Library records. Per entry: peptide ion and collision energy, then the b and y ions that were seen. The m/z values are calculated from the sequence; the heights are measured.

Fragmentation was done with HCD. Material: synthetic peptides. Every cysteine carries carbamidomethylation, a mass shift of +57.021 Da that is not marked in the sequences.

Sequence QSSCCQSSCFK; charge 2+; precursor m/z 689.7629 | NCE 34
147.113 = 292 (y1)
216.098 = 287 (b2)
294.181 = 474 (y2)
303.130 = 303 (b3)
454.212 = 386 (y3)
458.686 = 95 (y7++)
463.161 = 105 (b4)
538.702 = 239 (y8++)
541.244 = 563 (y4)
582.218 = 46 (y9++)
623.191 = 84 (b5)
628.276 = 999 (y5)
756.334 = 473 (y6)
916.365 = 767 (y7)
1076.396 = 354 (y8)
1163.428 = 527 (y9)
1250.460 = 246 (y10)

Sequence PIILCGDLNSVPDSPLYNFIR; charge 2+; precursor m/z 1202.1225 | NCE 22
175.119 = 76 (y1)
211.144 = 35 (b2)
324.228 = 94 (b3)
437.312 = 64 (b4)
597.343 = 38 (b5)
769.391 = 70 (b7)
882.475 = 71 (b8)
922.515 = 105 (y7)
996.518 = 99 (b9)
1009.547 = 58 (y8)
1083.550 = 96 (b10)
1182.619 = 461 (b11)
1221.626 = 999 (y10)
1320.695 = 59 (y11)
1394.698 = 53 (b13)
1407.727 = 77 (y12)
1521.770 = 62 (y13)

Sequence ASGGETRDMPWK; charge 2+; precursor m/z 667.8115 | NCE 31
147.113 = 596 (y1)
159.076 = 157 (b2)
333.192 = 127 (y2)
430.245 = 540 (y3)
561.285 = 173 (y4)
588.777 = 145 (y10++)
632.293 = 574 (y11++)
659.311 = 751 (b7)
774.338 = 772 (b8)
905.378 = 999 (b9)
933.461 = 115 (y7)
1176.547 = 140 (y10)
1188.510 = 398 (b11)

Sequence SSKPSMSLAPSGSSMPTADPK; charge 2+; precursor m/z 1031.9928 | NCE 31
147.113 = 109 (y1)
244.166 = 999 (y2)
303.166 = 43 (b3)
359.193 = 48 (y3)
400.219 = 21 (b4)
430.230 = 35 (y4)
487.251 = 17 (b5)
531.277 = 18 (y5)
628.330 = 295 (y6)
705.324 = 36 (b7)
759.371 = 38 (y7)
818.408 = 56 (b8)
846.403 = 22 (y8)
889.445 = 125 (b9)
910.414 = 40 (b19++)
990.456 = 26 (y10)
1077.488 = 23 (y11)
1174.541 = 307 (y12)
1245.578 = 79 (y13)
1358.662 = 24 (y14)
1445.694 = 26 (y15)
1819.820 = 20 (b19)

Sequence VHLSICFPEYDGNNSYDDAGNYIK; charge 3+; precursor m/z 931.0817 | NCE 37
147.113 = 395 (y1)
237.135 = 999 (b2)
260.197 = 323 (y2)
350.219 = 642 (b3)
423.260 = 200 (y3)
437.251 = 335 (b4)
537.303 = 122 (y4)
550.335 = 242 (b5)
594.325 = 299 (y5)
665.362 = 573 (y6)
710.365 = 451 (b6)
780.389 = 214 (y7)
857.434 = 599 (b7)
895.416 = 423 (y8)
1058.479 = 206 (y9)
1083.529 = 99 (b9)
1145.511 = 192 (y10)
1259.554 = 96 (y11)
1708.708 = 87 (y15)

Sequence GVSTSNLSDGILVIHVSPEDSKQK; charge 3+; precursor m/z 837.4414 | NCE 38
147.113 = 602 (y1)
157.097 = 813 (b2)
244.129 = 307 (b3)
275.171 = 341 (y2)
345.177 = 310 (b4)
403.266 = 158 (y3)
490.298 = 558 (y4)
577.794 = 199 (y10++)
605.325 = 246 (y5)
659.336 = 130 (b7)
740.412 = 163 (y13++)
831.421 = 696 (y7)
918.453 = 999 (y8)
1017.521 = 459 (y9)
1154.580 = 688 (y10)
1267.664 = 506 (y11)
1366.733 = 153 (y12)
1479.817 = 174 (y13)

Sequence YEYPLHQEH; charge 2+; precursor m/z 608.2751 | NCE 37
156.077 = 778 (y1)
275.622 = 81 (y4++)
285.119 = 89 (y2)
293.113 = 999 (b2)
332.164 = 53 (y5++)
380.690 = 353 (y6++)
413.178 = 285 (y3)
456.177 = 31 (b3)
462.222 = 72 (y7++)
550.237 = 708 (y4)
553.229 = 25 (b4)
663.321 = 236 (y5)
760.374 = 531 (y6)
923.437 = 117 (y7)
931.431 = 18 (b7)
1052.480 = 18 (y8)

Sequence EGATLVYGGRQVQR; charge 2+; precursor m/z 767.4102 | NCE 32
175.119 = 764 (y1)
187.071 = 70 (b2)
258.108 = 85 (b3)
303.178 = 87 (y2)
359.156 = 319 (b4)
472.240 = 251 (b5)
482.260 = 68 (y8++)
530.305 = 63 (y4)
571.309 = 95 (b6)
588.336 = 70 (y10++)
702.889 = 999 (y13++)
800.449 = 65 (y7)
963.512 = 174 (y8)
1004.516 = 89 (b10)
1062.580 = 63 (y9)
1359.702 = 419 (b13)